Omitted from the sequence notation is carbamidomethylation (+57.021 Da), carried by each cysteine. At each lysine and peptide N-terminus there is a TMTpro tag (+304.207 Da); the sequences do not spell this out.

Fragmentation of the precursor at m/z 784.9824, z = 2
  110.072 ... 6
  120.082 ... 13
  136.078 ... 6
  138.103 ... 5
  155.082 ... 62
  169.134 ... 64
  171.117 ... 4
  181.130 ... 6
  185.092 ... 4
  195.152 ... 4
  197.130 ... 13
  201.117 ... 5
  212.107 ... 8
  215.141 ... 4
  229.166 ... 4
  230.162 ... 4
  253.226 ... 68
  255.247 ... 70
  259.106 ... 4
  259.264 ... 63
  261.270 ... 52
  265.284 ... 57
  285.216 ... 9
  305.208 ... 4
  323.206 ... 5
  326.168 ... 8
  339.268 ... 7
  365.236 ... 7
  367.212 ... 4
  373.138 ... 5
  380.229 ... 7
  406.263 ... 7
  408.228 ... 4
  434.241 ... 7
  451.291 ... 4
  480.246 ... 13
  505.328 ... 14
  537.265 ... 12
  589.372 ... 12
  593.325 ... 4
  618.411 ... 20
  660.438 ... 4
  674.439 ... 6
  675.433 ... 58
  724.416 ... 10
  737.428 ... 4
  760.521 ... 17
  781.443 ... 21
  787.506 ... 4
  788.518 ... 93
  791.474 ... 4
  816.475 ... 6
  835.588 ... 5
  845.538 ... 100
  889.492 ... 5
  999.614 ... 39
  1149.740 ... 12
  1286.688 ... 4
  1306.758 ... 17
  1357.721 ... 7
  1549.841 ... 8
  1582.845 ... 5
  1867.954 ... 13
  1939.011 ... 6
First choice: TVLGIGPGPVELI
Confidence: 99%
PTMs: only the fixed ones | Precursor error: -0.5 ppm | Bond coverage: 7 of 12 | Measured neutral mass: 1567.950 Da | Termini: one end was not made by the enzyme | Order not fixed by the main ion series: P7-G8, P9-I13
Peak identities: {"y7": 724.42, "y8": 781.44, "b1": 406.26, "b2": 505.33, "b3": 618.41, "b4": 675.43, "b5": 788.52, "b6": 845.54, "b8": 999.61, "b11-H2O": 1306.76, "a5": 760.52, "internal PVE": 326.17, "internal PGPVE": 480.25, "internal PGPVEL": 593.33}

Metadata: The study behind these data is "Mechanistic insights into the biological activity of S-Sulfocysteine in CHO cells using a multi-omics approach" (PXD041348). Taxonomy: Cricetulus griseus. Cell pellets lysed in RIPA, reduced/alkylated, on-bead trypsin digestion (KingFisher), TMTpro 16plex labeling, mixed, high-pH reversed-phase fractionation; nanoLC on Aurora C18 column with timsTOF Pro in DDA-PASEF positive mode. Experimental condition: run type: fraction series; strain: CHO-K1 GS; material: cells; extract: tryptic peptides, high pH reversed-phase fraction; fraction: fraction 3. Digestion protease: trypsin. Instrument used: timsTOF Pro.